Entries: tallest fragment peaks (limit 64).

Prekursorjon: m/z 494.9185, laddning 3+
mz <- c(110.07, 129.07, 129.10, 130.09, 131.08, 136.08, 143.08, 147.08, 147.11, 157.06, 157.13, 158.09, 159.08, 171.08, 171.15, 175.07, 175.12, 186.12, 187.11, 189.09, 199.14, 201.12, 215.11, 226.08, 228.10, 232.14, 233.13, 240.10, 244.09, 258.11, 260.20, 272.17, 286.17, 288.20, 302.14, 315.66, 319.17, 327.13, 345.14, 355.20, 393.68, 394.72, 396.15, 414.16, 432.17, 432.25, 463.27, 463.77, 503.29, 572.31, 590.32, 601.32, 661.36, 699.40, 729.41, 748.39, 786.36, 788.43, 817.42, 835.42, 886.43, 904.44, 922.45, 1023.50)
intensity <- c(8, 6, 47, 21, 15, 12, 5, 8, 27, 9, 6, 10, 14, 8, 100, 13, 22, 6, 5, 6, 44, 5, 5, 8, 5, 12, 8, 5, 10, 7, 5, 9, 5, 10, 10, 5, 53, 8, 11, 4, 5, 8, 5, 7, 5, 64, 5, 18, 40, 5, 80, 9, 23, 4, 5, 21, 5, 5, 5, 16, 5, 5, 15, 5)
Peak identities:
175.12	y_1 +R
232.14	y_2 +G
319.17	y_3 +S
432.25	y_4 +I
503.29	y_5 +A
590.32	y_6 +S
661.36	y_7 +A
748.39	y_8 +S
835.42	y_9 +S
922.45	y_10 +S
1023.50	y_11 +T
199.14	b_2 +VV
286.17	b_3 +S
158.09	y_1-NH3
215.11	y_2-NH3
302.14	y_3-NH3
572.31	y_6-H2O
817.42	y_9-H2O
904.44	y_10-H2O
355.20	b_4-H2O
171.15	a_2
131.08	int(SA-CO)
147.08	int(SS-CO)
157.06	int(SS-H2O)
159.08	int(SA)
171.08	int(ST-H2O)
175.07	int(SS)
187.11	int(VS)
189.09	int(ST)
201.12	int(IS)
Proposed peptide: VVSSSTSSSASAISGR [very high, 99%]
Mass error: +1.0 ppm | Bonds covered: 13 of 15 | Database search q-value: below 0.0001 | Protein match: Keratin, type I cytoskeletal 13-like (LOC115575999, A0A671WDD1) | Measured neutral mass: 1481.734 Da

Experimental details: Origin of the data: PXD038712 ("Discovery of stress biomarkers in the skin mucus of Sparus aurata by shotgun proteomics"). organism=Sparus aurata. Experimental condition: material: skin mucus; treatment: hypoxia. Proteolysis was carried out with trypsin. Instrument for these spectra: Q Exactive.